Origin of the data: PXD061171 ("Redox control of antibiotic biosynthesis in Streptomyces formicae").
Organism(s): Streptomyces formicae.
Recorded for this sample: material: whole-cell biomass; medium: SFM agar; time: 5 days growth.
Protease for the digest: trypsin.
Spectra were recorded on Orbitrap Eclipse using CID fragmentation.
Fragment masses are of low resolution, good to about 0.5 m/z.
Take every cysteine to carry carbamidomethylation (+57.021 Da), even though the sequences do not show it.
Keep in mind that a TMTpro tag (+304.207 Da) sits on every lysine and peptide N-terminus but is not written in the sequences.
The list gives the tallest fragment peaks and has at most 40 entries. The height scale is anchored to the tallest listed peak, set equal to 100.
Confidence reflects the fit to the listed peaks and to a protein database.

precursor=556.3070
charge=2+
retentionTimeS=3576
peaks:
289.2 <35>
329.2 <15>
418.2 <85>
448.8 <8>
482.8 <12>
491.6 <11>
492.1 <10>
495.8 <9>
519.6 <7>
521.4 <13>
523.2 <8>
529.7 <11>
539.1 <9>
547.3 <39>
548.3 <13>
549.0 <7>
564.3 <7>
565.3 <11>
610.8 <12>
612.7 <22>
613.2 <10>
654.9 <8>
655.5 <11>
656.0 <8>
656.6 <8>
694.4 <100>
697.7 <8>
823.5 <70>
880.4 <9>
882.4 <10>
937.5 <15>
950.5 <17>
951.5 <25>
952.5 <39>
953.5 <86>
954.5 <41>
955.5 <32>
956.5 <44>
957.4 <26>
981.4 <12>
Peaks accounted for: y3 +GGR 289.2, y4 +E 418.2, b2 +IF 565.3, b4 +EE 823.5, b5 +G 880.4, b6 +G 937.5, b3 or y6 694.4
What it could be:
  IFEEGGR 99%
PTMs: only the fixed ones
Formula: C43[13C]7H79N11[15N]2O15
Error: +0.0 ppm
Matched intensity: 35%
Bonds covered: 5 of 6
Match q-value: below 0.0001
Source protein: cAMP-binding proteins-catabolite gene activator and regulatory subunit of cAMP-dependent protein kinase (KY5_7547, A0A291QM98)
Position in protein: 34-40
Protein's organism: Streptomyces formicae
Residues whose order the peaks leave open: I1-F2